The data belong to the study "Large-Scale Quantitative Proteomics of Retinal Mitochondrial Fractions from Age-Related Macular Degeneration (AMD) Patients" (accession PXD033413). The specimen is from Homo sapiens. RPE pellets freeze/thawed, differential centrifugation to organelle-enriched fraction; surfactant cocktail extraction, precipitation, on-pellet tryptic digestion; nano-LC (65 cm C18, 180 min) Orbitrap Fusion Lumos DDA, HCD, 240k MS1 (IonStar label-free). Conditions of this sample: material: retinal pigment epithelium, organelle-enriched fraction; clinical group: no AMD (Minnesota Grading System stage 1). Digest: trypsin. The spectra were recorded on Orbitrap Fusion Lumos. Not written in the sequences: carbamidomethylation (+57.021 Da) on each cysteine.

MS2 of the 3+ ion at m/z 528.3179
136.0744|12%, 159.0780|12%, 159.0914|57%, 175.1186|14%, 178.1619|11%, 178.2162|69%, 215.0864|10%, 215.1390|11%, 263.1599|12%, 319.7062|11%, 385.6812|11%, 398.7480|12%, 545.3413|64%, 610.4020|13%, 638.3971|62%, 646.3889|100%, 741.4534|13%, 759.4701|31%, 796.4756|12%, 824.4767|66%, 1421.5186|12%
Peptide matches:
  TGRIPLWLTGSLLR - 99%
Theoretical neutral mass: 1581.9355 Da
Mass error: -2.3 ppm
Bonds covered: 8 of 13
Protein match: Retinoid isomerohydrolase (RPE65, Q16518)
Location: 31-44
Observed mass: 1581.932 Da
Stretches of unproven order: R3-P5, G10-L13
Identified fragments:
136.0744|12% "unassigned", 159.0780|12% "b2", 159.0914|57% "immonium W", 175.1186|14% "y1", 178.1619|11% "unassigned", 178.2162|69% "unassigned", 215.0864|10% "unassigned", 215.1390|11% "internal LT", 263.1599|12% "b5 2+", 319.7062|11% "b6 2+", 385.6812|11% "unassigned", 398.7480|12% "unassigned", 545.3413|64% "y5", 610.4020|13% "a6", 638.3971|62% "b6", 646.3889|100% "y6", 741.4534|13% "y13 2+", 759.4701|31% "y7", 796.4756|12% "unassigned", 824.4767|66% "b7", 1421.5186|12% "unassigned"